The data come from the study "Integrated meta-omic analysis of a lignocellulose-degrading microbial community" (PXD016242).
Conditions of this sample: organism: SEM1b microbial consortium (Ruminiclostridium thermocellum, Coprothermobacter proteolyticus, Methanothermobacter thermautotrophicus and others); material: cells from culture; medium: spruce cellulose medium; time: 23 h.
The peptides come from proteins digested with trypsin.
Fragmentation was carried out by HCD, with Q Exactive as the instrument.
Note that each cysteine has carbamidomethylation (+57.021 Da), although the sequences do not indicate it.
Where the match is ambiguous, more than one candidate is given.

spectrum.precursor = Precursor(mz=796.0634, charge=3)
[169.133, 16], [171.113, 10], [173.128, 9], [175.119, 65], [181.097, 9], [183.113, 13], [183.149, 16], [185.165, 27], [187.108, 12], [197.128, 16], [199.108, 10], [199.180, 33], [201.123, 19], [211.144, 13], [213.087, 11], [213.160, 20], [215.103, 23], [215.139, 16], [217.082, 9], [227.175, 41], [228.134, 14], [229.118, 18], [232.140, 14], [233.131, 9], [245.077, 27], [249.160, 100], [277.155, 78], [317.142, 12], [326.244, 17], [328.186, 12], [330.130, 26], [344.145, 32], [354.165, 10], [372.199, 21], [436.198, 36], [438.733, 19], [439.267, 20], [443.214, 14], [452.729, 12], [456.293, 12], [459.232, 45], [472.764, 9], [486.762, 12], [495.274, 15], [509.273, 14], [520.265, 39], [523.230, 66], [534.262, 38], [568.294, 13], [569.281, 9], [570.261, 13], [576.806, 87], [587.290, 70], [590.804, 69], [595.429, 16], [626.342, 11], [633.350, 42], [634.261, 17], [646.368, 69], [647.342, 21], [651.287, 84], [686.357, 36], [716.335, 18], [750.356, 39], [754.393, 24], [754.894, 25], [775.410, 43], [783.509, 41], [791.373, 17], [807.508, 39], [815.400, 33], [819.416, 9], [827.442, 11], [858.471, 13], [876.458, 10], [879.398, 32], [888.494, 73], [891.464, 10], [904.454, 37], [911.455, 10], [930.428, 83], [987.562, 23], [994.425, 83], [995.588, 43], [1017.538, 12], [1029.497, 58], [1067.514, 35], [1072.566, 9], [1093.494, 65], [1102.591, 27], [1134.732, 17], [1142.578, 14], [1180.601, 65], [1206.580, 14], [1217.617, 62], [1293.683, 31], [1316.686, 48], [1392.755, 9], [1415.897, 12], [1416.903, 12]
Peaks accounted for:
175.119: y1
213.087: a2
232.140: y2
317.142: y6-H2O++
326.244: int. LIV
328.186: int. IVD
344.145: int. VDE
354.165: b3
372.199: y4-CH4SO
436.198: y4
443.214: int. VDEV
452.729: b8++
459.232: y5-CH4SO
523.230: y5
534.262: b9++
587.290: y6-CH4SO
590.804: b10++
634.261: y6-NH3
647.342: b11++
651.287: y6
686.357: y7-CH4SO
716.335: b6-H2O
750.356: y7
754.393: b13++
754.894: b13++ 13C
791.373: b7
815.400: y8-CH4SO
876.458: a8
879.398: y8
904.454: b8
930.428: y9-CH4SO
994.425: y9
1029.497: y10-CH4SO
1067.514: b9
1093.494: y10
1142.578: y11-CH4SO
1180.601: b10
1206.580: y11
1293.683: b11
1392.755: b12
Top hit: (pyro)-QELDKHGIYLIVDEVQSGM(ox)GR
ID confidence: very strong, 99%
Runners-up: -
Calculated mass: 2385.1635 Da
Error: +2.1 ppm
Intensity explained: 48%
Cleavages seen: 14 of 20
Stretches of unproven order: Q1-L3, D4-G7, G18-M19